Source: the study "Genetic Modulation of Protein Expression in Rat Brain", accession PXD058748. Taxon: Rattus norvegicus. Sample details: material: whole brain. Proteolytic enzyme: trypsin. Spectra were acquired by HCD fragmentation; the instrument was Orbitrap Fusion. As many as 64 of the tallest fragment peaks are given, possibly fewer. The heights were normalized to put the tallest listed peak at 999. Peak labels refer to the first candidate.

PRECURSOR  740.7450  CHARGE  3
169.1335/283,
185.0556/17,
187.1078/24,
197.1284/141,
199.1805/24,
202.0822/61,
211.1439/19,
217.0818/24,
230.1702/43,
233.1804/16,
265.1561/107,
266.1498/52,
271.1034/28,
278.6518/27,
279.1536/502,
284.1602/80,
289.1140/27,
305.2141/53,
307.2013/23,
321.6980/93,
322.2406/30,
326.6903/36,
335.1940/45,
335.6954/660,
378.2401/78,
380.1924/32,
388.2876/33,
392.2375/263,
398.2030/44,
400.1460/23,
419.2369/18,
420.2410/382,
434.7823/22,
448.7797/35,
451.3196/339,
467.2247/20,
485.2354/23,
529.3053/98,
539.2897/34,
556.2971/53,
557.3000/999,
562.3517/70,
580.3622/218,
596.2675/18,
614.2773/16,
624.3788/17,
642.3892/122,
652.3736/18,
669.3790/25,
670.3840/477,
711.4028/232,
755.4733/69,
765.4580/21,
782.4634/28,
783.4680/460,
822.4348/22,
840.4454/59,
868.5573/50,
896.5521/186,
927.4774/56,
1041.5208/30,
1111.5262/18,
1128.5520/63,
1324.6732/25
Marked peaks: 451.3196: y1 +K[TMTpro], 580.3622: y2 +E, 711.4028: y3 +M, 840.4454: y4 +E, 927.4774: y5 +S, 1041.5208: y6 +N, 1128.5520: y7 +S, 1324.6732: y9 +PV, 420.2410: b1 +[TMTpro]-D, 557.3000: b2 +H, 279.1536: b2^2, 670.3840: b3 +L, 335.6954: b3^2, 783.4680: b4 +L, 392.2375: b4^2, 896.5521: b5 +I, 448.7797: b5^2, 562.3517: y2-18, 822.4348: y4-18, 1111.5262: y7-17, 539.2897: b2-18, 652.3736: b3-18, 326.6903: b3-18^2, 765.4580: b4-18, 529.3053: a2, 642.3892: a3, 755.4733: a4, 868.5573: a5, 169.1335: int. PV-28, 187.1078: int. VS, 197.1284: int. PV, 202.0822: int. SN, 211.1439: int. IP, 217.0818: int. SE, 266.1498: int. PVS-18, 271.1034: int. SNS-18, 284.1602: int. PVS, 289.1140: int. SNS, 398.2030: int. PVSN, 485.2354: int. PVSNS, 614.2773: int. PVSNSE, 305.2141: tag ion
Proposed peptide: [TMTpro]-DHLLIPVSNSEMEK[TMTpro]
Match confidence: 99%
Modifications: a TMTpro tag on the N-terminus and a TMTpro tag on K14 | Calculated mass: 2219.2117 Da | Precursor error: +0.7 ppm | Share of listed intensity explained: 89% | Bonds covered: 12 of 13 | Source protein: N(G),N(G)-dimethylarginine dimethylaminohydrolase 1 (Ddah1, O08557) | Organism: Rattus norvegicus | Observed mass: 2219.213 Da | Order taken from the database: P6-V7